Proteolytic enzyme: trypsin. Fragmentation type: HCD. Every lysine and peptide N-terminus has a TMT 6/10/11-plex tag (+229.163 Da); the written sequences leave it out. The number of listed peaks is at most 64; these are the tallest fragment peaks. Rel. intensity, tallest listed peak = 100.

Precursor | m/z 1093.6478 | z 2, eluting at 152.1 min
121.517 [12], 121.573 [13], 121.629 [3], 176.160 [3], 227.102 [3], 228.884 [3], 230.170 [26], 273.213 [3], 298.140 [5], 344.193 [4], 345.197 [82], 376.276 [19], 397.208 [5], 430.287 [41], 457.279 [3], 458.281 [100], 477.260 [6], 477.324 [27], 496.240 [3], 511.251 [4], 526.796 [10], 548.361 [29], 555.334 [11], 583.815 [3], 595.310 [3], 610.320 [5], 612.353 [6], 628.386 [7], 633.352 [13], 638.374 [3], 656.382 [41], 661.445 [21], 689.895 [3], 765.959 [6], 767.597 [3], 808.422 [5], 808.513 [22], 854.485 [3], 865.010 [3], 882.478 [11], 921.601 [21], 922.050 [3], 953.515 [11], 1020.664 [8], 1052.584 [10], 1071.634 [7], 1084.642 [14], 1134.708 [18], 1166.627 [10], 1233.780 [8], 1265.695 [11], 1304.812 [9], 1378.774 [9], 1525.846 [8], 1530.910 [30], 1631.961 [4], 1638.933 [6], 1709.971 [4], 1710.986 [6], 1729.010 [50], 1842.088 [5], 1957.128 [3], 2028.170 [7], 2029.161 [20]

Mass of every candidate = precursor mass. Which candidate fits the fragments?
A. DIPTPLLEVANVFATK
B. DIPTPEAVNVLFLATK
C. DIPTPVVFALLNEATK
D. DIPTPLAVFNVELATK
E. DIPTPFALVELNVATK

Select B (DIPTPEAVNVLFLATK). b and y ions matched in the spectrum: 15 for A, 29 for B, 15 for C, 17 for D and 16 for E.

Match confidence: very high, 99%
Labelled peaks: 227.10 int. PE | 230.17 cleaved tag | 298.14 int. PEA | 345.20 b1 | 376.28 y1 | 397.21 int. PEAV | 430.29 a2 | 458.28 b2 | 477.32 y2 | 496.24 int. PTPEA | 511.25 int. PEAVN | 548.36 y3 | 555.33 b3 | 595.31 int. PTPEAV | 610.32 int. PEAVNV | 628.39 a4 | 638.37 b4-H2O | 656.38 b4 | 661.45 y4 | 765.96 y12²⁺ | 808.51 y5 | 854.49 a6 | 865.01 y14²⁺ | 882.48 b6 | 921.60 y6 | 953.52 b7 | 1020.66 y7 | 1052.58 b8 | 1084.64 precursor-H2O²⁺ | 1134.71 y8 | 1166.63 b9 | 1233.78 y9 | 1265.70 b10 | 1304.81 y10 | 1378.77 b11 | 1525.85 b12 | 1530.91 y12 | 1631.96 y13 | 1638.93 b13 | 1709.97 b14 | 1710.99 y14-H2O | 1729.01 y14 | 1842.09 y15